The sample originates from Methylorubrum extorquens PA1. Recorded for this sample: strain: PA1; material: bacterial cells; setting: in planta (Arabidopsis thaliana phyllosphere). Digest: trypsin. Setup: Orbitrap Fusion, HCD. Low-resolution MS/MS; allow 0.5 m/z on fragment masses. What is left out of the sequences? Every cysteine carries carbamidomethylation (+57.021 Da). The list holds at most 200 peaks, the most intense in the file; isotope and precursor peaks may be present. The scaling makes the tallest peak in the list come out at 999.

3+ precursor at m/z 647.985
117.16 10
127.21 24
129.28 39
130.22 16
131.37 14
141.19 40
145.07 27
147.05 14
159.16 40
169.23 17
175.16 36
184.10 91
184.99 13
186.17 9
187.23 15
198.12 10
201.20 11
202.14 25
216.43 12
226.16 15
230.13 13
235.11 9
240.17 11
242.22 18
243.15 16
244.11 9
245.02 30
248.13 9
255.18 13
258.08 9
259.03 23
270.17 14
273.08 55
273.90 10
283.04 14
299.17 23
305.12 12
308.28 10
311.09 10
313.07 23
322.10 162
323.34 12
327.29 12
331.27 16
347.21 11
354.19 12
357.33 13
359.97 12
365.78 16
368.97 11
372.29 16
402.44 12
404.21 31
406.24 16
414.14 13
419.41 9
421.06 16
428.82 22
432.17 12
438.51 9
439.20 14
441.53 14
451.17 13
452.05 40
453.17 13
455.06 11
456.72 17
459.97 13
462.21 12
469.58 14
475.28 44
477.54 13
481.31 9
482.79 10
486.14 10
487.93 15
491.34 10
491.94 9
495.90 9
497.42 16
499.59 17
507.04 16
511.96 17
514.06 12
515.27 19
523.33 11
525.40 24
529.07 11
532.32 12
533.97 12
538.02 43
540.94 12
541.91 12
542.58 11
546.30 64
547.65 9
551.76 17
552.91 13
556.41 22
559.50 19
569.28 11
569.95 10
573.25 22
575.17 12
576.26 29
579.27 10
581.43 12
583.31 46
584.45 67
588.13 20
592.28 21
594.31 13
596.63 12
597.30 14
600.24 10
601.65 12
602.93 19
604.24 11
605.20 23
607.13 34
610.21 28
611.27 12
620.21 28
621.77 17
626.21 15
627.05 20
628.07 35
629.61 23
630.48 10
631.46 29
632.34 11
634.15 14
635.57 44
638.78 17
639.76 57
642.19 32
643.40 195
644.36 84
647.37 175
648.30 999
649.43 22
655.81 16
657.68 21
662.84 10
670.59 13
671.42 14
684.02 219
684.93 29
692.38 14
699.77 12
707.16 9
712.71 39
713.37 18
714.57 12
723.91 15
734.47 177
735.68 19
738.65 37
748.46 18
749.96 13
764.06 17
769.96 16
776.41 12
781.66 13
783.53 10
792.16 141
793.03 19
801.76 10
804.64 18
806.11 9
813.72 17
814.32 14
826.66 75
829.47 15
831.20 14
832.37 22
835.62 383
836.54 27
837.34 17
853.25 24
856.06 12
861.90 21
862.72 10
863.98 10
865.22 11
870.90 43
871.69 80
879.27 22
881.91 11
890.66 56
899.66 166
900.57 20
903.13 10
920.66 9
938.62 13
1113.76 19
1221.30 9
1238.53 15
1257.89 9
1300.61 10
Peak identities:
- y1+ +R, 175.16
- y3+ +TA, 347.21
- y4+ +G, 404.21
- y5+ +A, 475.28
- y6+ +A, 546.30
- y7+ +P, 643.40
- y7++, 322.10
- y14++, 635.57
- y15++ +P, 684.02
- y17++ +DT, 792.16
- y18++ +S, 835.62
- y19++ +A, 870.90
- y20++ +G, 899.66
- b1+ +(+43.01)-T, 145.07
- b2+ +G, 202.14
- b3+ +A, 273.08
- b6+ +SDT, 576.26
- b8+ +PR, 829.47
- y18-H2O++, 826.66
- y20-H2O++, 890.66
- b2-H2O+, 184.10
- b16++ or y16++, 734.47
- parent-H2O+++, 642.19
- y7+ 13C, 644.36
Candidates:
- (+43.01)-TGASDTPRPAGSSAPAAGTAR	0.85
Share of listed intensity explained: 35%; Bonds covered: 13 of 20; Precursor neutral mass: 1940.933 Da; Order not fixed by the main ion series: D5-T6, P9-A14, T19-A20